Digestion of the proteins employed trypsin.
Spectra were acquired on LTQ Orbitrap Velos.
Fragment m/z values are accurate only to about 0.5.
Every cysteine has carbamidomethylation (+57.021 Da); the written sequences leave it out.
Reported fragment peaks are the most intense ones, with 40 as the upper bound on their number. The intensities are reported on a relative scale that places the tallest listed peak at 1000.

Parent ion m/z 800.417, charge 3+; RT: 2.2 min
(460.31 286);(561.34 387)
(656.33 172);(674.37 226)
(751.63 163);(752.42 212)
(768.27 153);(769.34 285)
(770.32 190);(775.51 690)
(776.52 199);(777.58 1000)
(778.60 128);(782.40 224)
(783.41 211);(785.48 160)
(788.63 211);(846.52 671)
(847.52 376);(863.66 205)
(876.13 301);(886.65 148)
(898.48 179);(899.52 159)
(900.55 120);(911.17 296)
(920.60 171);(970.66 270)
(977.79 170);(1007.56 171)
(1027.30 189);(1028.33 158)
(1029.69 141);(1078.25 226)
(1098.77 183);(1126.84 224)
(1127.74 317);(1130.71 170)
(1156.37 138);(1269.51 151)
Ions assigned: y4 (460.31) | y5 +T (561.34) | y6 +L (674.37) | y7 +T (775.51) | y8 +A (846.52) | y11 +GNL (1130.71) | y14²⁺ +EEL (751.63) | b6 (656.33) | b7 +L (769.34) | b8 +E (898.48) | b11 +EEL (1269.51) | b14²⁺ +GNL (777.58) | b18²⁺ (970.66) | y20-H2O²⁺ (1098.77) | b7-NH3 (752.42) | b17-H2O²⁺ (911.17) | b16²⁺ or y16-H2O²⁺ (863.66) | y7 iso1 (776.52) | y8 iso1 (847.52)
Candidate peptides:
* ANE[+14.0157]VDLLEEELGNLATLTDVVK, likely, 65%
* ANEVD[+14.0157]LLEEELGNLATLTDVVK, unlikely, 15%
Positional isomers that this scan does not fully resolve.
Precursor neutral mass: 2398.229 Da